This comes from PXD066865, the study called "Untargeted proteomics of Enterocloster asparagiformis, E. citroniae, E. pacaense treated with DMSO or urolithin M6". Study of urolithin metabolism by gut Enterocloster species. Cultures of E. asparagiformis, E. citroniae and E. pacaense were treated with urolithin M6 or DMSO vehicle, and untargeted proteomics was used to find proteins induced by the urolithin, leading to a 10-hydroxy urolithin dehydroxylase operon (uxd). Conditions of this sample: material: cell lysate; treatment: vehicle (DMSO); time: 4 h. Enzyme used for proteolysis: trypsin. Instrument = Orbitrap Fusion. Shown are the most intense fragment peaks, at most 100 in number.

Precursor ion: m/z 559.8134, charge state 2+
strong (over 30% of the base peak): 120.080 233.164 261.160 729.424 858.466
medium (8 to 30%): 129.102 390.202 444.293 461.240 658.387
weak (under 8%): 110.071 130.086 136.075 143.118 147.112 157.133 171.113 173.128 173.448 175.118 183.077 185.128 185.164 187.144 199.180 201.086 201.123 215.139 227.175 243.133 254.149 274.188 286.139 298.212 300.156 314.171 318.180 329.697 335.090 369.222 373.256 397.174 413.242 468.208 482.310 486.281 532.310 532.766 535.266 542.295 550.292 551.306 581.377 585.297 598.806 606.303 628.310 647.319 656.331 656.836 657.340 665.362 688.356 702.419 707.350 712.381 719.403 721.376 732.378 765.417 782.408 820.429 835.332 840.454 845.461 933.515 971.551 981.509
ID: FLEAVDAVVR
Confidence in the match: 0.99
Not ruled out: nothing close
Chemical formula: C51H83N13O15
Monoisotopic mass: 1117.6132 Da
Backbone bonds with an ion: 8 of 9
Source protein: branched-chain-amino-acid transaminase (ilvE, C0CTX8)
Position in protein: 105-114
Residues the ladder does not order: V5-D6
Fragment assignments:
120.080: F immonium
143.118: internal-AV-CO
171.113: internal-AV
175.118: y1
183.077: internal-EA-H2O
201.086: internal-EA
215.139: internal-LE-CO
233.164: a2
243.133: internal-LE
261.160: b2
274.188: y2
286.139: internal-AVD
300.156: internal-EAV
314.171: internal-LEA
329.697: y6 2+
373.256: y3
390.202: b3
413.242: internal-LEAV
444.293: y4
461.240: b4
486.281: y9 2+
542.295: b5-H2O
551.306: parent-NH3 2+
658.387: y6
729.424: y7
840.454: y8-H2O
858.466: y8
971.551: y9